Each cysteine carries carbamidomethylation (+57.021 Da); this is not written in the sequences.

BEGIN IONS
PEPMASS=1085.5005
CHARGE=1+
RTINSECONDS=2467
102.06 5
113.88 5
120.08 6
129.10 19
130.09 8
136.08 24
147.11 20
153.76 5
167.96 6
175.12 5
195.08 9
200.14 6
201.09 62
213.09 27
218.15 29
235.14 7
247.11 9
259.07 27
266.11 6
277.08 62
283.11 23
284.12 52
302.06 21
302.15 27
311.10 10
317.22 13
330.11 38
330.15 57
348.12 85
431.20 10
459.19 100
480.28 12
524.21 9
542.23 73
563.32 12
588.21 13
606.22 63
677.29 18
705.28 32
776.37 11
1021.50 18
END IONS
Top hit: [Gln->pyro-Glu]-QFAEM[Oxidation]YVAK (99%)
Chemical formula: C50H72N10O15S
Calculated mass: 1084.4899 Da
Cleavages seen: 6 of 8
Source protein: Elongation factor 2 (Eef2, P58252)
Protein's organism: Mus musculus
Stretches of unproven order: Q1-A3
Peak assignments:
102.06 → imm. E
120.08 → imm. F
129.10 → y1-H2O
136.08 → imm. Y
147.11 → y1
200.14 → y2-H2O
218.15 → y2
302.15 → a3
317.22 → y3
330.15 → b3
348.12 → internal AEM[Oxidation]
459.19 → b4
480.28 → y4
542.23 → b5-CH4SO
563.32 → y5-CH4SO
588.21 → b5-H2O
606.22 → b5
1021.50 → prec-CH4SO

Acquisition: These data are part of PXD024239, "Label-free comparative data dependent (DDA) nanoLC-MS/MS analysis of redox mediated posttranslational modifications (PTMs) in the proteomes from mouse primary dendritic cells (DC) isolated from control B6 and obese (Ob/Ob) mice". Species sampled: Mus musculus. The study asks whether obesity and type 2 diabetes-like metabolic conditions increase glycation, glycoxidation and carbonylation of proteins in antigen presenting cells. Dendritic cells were isolated from leptin-deficient Ob/Ob mice and age-matched C57BL/6 controls in biological triplicates, and label-free bottom-up proteomics mapped redox-mediated post-translational modifications. The peptides come from proteins digested with trypsin. The measurements were made on Q Exactive HF.